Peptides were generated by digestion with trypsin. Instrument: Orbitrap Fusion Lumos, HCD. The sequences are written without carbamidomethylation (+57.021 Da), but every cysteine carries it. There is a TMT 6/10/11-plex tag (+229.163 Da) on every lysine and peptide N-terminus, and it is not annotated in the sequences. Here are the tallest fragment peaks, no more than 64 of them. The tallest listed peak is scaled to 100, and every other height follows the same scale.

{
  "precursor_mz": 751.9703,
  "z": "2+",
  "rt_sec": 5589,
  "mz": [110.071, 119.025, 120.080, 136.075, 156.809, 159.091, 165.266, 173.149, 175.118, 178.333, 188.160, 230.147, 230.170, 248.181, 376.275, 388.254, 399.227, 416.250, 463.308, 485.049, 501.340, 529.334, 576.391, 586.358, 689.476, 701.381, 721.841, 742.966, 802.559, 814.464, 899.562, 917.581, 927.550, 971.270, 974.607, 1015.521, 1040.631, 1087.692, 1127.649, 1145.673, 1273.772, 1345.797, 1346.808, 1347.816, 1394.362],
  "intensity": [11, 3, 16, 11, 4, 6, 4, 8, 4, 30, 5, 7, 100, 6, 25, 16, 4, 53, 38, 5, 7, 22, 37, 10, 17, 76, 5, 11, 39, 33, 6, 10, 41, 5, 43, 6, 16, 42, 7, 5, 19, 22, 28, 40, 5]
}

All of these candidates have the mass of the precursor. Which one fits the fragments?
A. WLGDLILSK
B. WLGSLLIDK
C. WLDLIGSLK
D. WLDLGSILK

Option A. Matched b and y ions stand at 15 for A, 9 for B, 8 for C and 8 for D.

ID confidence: near certain
What each peak is:
ion	m/z
tag ion	230.170
b4	701.381
b1	416.250
y7	974.607
y8	1087.692
b6	927.550
y5	802.559
y2	463.308
y3	576.391
b5	814.464
y1	376.275
b2	529.334
y4	689.476
b7	1040.631
a1	388.254
parent-H2O^2+	742.966
b3	586.358
y6	917.581
a2	501.340
imm W	159.091